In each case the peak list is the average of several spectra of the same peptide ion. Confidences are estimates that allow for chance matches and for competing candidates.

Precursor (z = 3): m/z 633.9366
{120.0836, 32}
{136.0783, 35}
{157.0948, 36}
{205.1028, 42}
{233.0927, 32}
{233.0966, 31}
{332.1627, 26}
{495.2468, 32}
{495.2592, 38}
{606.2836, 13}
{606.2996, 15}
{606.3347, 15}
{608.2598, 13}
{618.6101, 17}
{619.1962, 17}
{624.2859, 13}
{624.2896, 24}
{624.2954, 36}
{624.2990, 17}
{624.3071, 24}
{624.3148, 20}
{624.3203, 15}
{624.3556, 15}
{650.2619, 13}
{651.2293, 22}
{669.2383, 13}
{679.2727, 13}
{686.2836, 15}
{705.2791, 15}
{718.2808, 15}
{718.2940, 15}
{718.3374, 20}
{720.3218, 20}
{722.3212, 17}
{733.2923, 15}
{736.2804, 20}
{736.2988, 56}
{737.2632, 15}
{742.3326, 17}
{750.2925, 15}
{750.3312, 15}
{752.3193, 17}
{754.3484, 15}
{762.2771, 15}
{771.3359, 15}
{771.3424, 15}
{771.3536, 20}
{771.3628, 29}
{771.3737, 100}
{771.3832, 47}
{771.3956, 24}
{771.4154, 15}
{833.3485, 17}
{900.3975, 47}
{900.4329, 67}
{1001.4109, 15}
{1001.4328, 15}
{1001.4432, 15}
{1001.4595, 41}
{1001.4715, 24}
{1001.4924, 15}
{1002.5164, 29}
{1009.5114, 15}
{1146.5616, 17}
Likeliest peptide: TMVSDSDYTEFENFSK
Assignment confidence: very strong, 99%
PTMs: none; Theoretical neutral mass: 1898.7880 Da; Intensity explained: 26%; Bonds covered: 8 of 15
Assignments:
Imm-F 120.0836
Imm-Y 136.0783
a2 205.1028
b2 233.0966
b3 332.1627
y4 495.2592
y5-18 606.2836
y5 624.2990
b7-18 718.2808
b7 736.2804
y6-17 754.3484
y6 771.3628
y7 900.3975
y8 1001.4595

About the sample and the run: Biological source: Zea mays. Fragmentation was done with CID.